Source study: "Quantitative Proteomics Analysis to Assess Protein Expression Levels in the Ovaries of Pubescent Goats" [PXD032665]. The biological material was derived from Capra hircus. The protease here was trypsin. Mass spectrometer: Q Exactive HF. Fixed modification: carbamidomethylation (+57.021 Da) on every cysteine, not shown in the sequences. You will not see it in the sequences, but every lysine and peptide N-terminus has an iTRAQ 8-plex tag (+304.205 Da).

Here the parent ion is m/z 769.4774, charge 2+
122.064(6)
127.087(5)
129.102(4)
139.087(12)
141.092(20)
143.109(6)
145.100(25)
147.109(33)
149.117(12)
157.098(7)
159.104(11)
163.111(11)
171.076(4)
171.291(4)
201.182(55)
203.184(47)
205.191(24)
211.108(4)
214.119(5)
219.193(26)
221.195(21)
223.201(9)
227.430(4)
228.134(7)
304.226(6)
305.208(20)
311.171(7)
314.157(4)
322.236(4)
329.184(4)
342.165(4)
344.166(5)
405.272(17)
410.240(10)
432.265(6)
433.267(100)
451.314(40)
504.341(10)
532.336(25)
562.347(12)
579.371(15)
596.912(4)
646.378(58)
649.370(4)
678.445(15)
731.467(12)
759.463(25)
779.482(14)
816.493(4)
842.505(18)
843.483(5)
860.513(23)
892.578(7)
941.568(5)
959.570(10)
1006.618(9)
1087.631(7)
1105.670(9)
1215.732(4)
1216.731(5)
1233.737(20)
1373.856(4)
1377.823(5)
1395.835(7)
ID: QVNITVQK, high
Monoisotopic mass: 1536.9449 Da
Mass error: -3.0 ppm
Precursor neutral mass: 1536.940 Da
Ion assignments:
214.119: internal-VN
228.134: internal-NI
305.208: intact tag
405.272: a1
433.267: b1
451.314: y1
504.341: a2
532.336: b2
562.347: y2-NH3
579.371: y2
646.378: b3
678.445: y3
731.467: a4
759.463: b4
779.482: y4
842.505: b5-H2O
843.483: b5-NH3
860.513: b5
892.578: y5
941.568: b6-H2O
959.570: b6
1006.618: y6
1087.631: b7
1105.670: y7